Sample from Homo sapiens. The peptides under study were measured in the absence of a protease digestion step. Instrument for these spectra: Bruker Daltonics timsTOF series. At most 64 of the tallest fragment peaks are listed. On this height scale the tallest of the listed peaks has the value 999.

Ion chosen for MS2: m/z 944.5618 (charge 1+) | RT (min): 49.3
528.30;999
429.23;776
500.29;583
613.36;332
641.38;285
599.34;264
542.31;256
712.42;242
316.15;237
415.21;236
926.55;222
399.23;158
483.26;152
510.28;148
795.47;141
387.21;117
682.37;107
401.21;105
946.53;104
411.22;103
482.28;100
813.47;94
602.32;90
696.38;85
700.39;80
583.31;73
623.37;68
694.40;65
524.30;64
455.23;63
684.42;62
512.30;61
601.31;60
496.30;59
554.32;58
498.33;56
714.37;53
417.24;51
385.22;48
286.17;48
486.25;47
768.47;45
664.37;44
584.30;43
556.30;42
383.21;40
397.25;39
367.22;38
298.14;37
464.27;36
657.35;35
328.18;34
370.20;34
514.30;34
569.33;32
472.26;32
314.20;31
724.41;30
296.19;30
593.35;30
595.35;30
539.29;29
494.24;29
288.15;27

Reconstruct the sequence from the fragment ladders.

Precursor (1+) at m/z 944.5618: neutral mass 943.555 Da.

b series, N-terminal end first, starting from the mass of a proton (1.007):
b ion 314.20: +313.19 = a gap (residues unknown)
b ion 429.23: +115.03 = D
b ion 528.30: +99.07 = V
b ion 641.38: +113.08 = L/I
b ion 712.42: +71.04 = A
b ion 813.47: +101.05 = T
The last b ion falls 113.08 short of MH+ minus water, which corresponds to L/I

From these steps alone: [313.19 Da]DVLATL. Leu and Ile weigh the same, so both are written L.

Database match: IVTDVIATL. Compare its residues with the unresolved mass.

The gap of 313.19 is IVT, calculated 313.200.
The peptide's calculated mass is 943.559 Da.

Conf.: almost certain
Annotated peaks:
- 286.17: y3-H2O
- 298.14: internal VTD-H2O
- 314.20: b3
- 316.15: internal VTD
- 328.18: internal DVI
- 411.22: b4-H2O
- 415.21: internal VTDV
- 429.23: b4
- 498.33: y5-H2O
- 510.28: b5-H2O
- 528.30: b5
- 623.37: b6-H2O
- 641.38: b6
- 684.42: a7
- 694.40: b7-H2O
- 712.42: b7
- 813.47: b8
- 926.55: prec-H2O